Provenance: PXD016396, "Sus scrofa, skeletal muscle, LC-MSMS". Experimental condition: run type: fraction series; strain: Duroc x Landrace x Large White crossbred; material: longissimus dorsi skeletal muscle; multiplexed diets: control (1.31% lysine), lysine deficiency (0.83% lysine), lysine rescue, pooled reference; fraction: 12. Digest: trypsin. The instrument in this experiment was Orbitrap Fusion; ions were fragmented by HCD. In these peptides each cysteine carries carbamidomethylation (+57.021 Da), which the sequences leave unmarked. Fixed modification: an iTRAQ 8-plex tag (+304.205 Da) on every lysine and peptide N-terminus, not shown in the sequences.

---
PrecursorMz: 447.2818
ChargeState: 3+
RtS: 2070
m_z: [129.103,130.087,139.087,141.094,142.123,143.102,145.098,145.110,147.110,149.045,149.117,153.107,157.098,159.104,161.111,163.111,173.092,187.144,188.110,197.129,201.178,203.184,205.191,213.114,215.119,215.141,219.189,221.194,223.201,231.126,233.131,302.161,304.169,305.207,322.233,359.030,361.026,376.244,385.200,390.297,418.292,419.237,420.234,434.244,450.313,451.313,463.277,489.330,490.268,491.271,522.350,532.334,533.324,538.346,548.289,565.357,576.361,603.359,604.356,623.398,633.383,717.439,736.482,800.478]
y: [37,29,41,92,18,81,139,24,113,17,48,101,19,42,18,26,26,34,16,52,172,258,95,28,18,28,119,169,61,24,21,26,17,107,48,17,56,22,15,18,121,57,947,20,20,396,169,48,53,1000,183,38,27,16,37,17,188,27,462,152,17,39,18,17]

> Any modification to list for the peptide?
No.

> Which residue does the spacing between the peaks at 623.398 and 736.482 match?
The distance between the peaks is 113.084, which fits the residue mass of leucine or isoleucine (L/I), 113.084.

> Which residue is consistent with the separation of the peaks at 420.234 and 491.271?
That is a gap of 71.037, so it matches alanine (A) (residue mass 71.037).

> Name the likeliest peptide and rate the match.
DAIITAK
Assignment confidence: very strong

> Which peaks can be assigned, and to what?
y1+ 451.313, y2+ 522.350, y3+ 623.398, y4+ 736.482, b1+ 420.234, b2+ 491.271, b3+ 604.356, b4+ 717.439, b5-H2O+ 800.478, a2+ 463.277, a3+ 576.361, int. TA 173.092, whole tag 305.207